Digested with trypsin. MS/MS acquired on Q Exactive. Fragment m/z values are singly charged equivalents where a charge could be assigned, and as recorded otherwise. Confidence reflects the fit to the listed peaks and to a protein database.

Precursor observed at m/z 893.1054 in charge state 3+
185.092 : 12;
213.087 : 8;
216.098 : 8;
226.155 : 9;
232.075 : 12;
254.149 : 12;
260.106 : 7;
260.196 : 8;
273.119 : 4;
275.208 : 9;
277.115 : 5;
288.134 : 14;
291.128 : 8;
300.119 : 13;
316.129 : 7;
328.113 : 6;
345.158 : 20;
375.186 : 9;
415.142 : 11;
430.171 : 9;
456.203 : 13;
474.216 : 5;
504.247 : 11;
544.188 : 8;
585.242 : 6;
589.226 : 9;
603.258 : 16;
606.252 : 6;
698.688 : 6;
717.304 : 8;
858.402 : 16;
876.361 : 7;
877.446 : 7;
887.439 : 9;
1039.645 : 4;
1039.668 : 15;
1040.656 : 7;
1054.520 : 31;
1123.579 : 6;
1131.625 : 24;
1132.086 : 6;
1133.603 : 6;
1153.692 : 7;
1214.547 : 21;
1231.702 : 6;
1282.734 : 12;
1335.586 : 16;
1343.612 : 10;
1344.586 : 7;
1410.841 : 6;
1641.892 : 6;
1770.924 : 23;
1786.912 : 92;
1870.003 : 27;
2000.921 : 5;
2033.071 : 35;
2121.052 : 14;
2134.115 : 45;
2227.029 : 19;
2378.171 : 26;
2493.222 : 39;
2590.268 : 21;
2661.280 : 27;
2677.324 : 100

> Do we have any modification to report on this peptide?
Yes, as follows: carbamidomethylation on C10.

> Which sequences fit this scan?
SPDDETYVEC[+57.0215]AKENPEIQALIKK (high)

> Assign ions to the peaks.
185.09 is b2, 275.21 is y2, 300.12 is b3, 328.11 is PDD internal, 415.14 is b4, 544.19 is b5, 887.44 is parent-17^3+, 1039.65 is y9, 1123.58 is y19-17^2+, 1132.09 is y19^2+, 1153.69 is y10, 1282.73 is y11, 1410.84 is y12, 1641.89 is y14, 1770.92 is y15, 1870.00 is y16, 2033.07 is y17, 2134.12 is y18, 2378.17 is y20, 2493.22 is y21, 2590.27 is y22

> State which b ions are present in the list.
b2, b3, b4 and b5.

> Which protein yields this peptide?
Myotrophin (NEMVEDRAFT_v1g236771, A7RZ60), residues 107 to 129.

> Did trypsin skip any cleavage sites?
2 altogether: after K12 and K22.

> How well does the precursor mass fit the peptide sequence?
The error is -0.3 ppm relative to the theoretical m/z of 893.1057.